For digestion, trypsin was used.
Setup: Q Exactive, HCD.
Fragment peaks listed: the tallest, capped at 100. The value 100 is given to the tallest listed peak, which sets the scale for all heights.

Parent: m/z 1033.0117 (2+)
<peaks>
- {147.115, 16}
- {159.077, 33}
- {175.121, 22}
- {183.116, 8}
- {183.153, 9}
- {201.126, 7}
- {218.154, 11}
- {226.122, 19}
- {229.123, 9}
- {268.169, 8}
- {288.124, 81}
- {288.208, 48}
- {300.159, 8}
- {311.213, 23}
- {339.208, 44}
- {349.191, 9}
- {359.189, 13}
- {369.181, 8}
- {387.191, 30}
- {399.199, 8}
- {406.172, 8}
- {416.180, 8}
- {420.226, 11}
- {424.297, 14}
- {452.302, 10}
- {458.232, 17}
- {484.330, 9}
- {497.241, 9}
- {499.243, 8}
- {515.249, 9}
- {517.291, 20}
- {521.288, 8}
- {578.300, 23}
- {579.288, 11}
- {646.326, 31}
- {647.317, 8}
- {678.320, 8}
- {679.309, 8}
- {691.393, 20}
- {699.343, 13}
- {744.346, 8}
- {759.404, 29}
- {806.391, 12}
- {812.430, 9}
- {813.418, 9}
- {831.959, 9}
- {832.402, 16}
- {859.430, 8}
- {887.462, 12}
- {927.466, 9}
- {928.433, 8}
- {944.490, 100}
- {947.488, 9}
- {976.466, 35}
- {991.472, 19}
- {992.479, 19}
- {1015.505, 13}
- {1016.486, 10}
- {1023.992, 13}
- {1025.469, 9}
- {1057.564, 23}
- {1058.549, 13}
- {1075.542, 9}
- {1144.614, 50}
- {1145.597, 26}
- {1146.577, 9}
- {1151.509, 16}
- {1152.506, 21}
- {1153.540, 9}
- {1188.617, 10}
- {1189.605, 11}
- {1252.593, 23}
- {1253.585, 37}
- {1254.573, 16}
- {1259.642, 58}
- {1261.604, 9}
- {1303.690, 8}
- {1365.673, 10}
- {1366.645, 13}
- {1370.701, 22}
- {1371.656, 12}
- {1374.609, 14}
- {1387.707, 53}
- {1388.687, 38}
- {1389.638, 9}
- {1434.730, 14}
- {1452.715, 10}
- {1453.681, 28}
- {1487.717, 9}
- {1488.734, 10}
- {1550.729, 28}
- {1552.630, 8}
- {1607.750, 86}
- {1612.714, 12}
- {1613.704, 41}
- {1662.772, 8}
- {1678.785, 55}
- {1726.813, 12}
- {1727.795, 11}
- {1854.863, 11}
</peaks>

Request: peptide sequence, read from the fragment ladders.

In neutral form, the 2+ precursor at m/z 1033.0117 has a mass of 2064.009 Da.

We read the y series from the C-terminus, starting from water plus a proton (19.018):
y1 175.121: +156.103 = R
y2 288.208: +113.087 = L/I
y 646.326: +358.118 = an unresolved gap
y 759.404: +113.078 = L/I
y 887.462: +128.058 = Q
y 944.490: +57.028 = G
y 1057.564: +113.074 = L/I
y 1144.614: +87.050 = S
y 1259.642: +115.028 = D
y 1387.707: +128.065 = Q
Subtract the last y ion from the whole peptide (MH+): 677.31 = an unresolved gap

b series, read from the N-terminus, beginning at a proton (1.007):
b2 159.077: +158.070 = a gap consistent with A + S, or G + T
b3 288.124: +129.047 = E
b4 387.191: +99.067 = V
b5 458.232: +71.041 = A
b6 515.249: +57.017 = G
b7 678.320: +163.071 = Y
b8 806.391: +128.071 = Q
b 1662.772: +856.381 = an unresolved gap
Remaining mass between the last b ion and MH+ - H2O: 384.23 = an unresolved gap

b 1662.772 plus y 646.326 differs from the neutral mass plus two protons by 243.07 = a gap consistent with D + Q, or E + N
b 1662.772 plus y 288.208 differs from the neutral mass plus two protons by 115.04 = D

Combined: <158.070>EVAGYQDSLGQL<243.07>DLR. These steps give only the mass of each gap. Mass does not tell L from I, so L stands for either.

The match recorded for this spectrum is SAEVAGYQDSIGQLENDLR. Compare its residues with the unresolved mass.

- SA: calculated 158.069, observed 158.070
- EN: calculated 243.086, observed 243.07
Its calculated mass is 2063.976 Da, and the precursor gives 2064.009.

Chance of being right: 99%
Peak labels: y8 = 944.490 | y14 = 1607.750 | b3 = 288.124 | y11 = 1259.642 | y15 = 1678.785 | y12 = 1387.707 | y10 = 1144.614 | y2 = 288.208 | b2 = 159.077 | y5 = 646.326 | b4 = 387.191 | y6 = 759.404 | y13 = 1550.729 | y9 = 1057.564 | y1 = 175.121 | b5 = 458.232 | p-H2O^2 = 1023.992 | y7 = 887.462 | b8 = 806.391 | b6 = 515.249 | b6-H2O = 497.241 | y8-NH3 = 927.466 | b16 = 1662.772 | b7 = 678.320 | b4-H2O = 369.181 | AEV internal = 300.159 | SI-H2O internal = 183.116 | SI internal = 201.126